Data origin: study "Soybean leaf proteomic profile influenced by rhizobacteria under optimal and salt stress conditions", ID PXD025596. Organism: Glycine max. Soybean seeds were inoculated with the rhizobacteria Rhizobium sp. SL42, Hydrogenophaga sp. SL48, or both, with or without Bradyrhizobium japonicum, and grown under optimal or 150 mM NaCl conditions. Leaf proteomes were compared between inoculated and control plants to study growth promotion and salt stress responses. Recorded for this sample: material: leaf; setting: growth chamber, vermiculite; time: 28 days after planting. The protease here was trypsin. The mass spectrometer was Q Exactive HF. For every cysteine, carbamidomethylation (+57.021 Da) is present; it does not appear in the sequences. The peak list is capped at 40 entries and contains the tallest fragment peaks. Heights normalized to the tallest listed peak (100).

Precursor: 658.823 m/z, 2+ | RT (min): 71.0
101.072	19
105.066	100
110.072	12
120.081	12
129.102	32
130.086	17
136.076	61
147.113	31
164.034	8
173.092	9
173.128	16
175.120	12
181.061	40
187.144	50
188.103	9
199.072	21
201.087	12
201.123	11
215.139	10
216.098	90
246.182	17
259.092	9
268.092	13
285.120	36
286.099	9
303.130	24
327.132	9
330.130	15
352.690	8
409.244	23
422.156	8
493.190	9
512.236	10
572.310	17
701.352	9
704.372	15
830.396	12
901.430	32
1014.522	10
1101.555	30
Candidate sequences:
#1 SQSLAEEYYVK: 0.99
Calculated mass: 1315.6296 Da; Species: Glycine max; Stretches of unproven order: S1-Q2
What each peak is: y1 = 147.113, y2 = 246.182, y3 = 409.244, y4 = 572.310, y5 = 701.352, y6 = 830.396, y7 = 901.430, y8 = 1014.522, y9 = 1101.555, b2 = 216.098, b3 = 303.130, y1-H2O = 129.102, y1-NH3 = 130.086, b2-NH3 = 199.072, b3-H2O = 285.120, b3-NH3 = 286.099, a2 = 188.103, internal-AE-CO = 173.092, internal-SL-CO = 173.128, internal-AE = 201.087, internal-SL = 201.123, internal-EE = 259.092, internal-YY = 327.132, internal-AEE = 330.130, internal-EEY = 422.156, Q immonium = 101.072, Y immonium = 136.076